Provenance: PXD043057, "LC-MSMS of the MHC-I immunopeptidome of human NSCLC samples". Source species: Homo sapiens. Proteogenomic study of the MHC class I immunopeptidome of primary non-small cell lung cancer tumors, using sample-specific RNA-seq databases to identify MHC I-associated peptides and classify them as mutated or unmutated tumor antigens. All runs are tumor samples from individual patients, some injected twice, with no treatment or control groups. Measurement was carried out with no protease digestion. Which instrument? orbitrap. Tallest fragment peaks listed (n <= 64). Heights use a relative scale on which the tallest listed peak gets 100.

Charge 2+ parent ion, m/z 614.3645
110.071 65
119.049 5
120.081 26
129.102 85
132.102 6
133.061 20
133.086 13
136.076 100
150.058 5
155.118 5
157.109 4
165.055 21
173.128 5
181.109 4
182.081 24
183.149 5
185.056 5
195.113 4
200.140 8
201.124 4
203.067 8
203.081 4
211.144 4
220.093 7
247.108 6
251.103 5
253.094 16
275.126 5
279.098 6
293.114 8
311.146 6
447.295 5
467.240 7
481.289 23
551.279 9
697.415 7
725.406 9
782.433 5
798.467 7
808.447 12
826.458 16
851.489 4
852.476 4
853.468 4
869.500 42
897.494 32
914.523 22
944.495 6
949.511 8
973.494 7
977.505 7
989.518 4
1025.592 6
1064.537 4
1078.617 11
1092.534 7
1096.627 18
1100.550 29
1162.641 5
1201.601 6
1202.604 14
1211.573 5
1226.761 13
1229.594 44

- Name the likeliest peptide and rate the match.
  RPLNPFTAKAL
Estimated confidence: 99%

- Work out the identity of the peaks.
  Imm-F	120.081
y1	132.102
b4	481.289
a6	697.415
b6	725.406
a7	798.467
b7-H2O	808.447
b7	826.458
a8	869.500
b8	897.494
b9	1025.592
b10-H2O	1078.617
b10	1096.627

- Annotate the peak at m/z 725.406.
  The signal at m/z 725.406 is annotated b6: the first 6 residues (RPLNPF), charge 1+.

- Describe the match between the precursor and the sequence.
  Since the calculated m/z is 614.3640, the error works out to +0.7 ppm.

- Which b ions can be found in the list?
  b4, b6, b7, b8, b9 and b10.

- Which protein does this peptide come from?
  Nitric oxide synthase-interacting protein (NOSIP, Q9Y314), residues 124 to 134.